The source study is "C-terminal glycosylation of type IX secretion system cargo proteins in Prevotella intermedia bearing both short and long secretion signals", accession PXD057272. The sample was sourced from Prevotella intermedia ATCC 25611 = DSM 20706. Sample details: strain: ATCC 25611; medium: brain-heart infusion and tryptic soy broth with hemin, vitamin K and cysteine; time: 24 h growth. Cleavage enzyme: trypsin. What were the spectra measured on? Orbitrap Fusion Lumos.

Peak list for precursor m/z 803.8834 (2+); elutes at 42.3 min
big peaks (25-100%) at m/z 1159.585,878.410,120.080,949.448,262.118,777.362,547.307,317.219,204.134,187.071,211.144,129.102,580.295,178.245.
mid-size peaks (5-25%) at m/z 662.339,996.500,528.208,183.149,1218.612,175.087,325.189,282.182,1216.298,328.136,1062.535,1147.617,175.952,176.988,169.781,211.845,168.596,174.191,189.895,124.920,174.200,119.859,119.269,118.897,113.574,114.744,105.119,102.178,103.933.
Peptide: GEFNPLATN[+0.9840]DTELGK
Assignment confidence: 0.99
Modified residues: deamidation on N9 | Theoretical neutral mass: 1605.7522 Da
Ion assignments: 120.080 -> F immonium, 129.102 -> y1-18, 183.149 -> internal-PL-28, 187.071 -> b2, 204.134 -> y2, 211.144 -> internal-PL, 262.118 -> internal-FN, 282.182 -> internal-PLA, 317.219 -> y3, 325.189 -> internal-NPL, 528.208 -> b5-17, 547.307 -> y5, 580.295 -> y11^2, 662.339 -> y6, 777.362 -> y7, 878.410 -> y8, 949.448 -> y9, 1062.535 -> y10, 1159.585 -> y11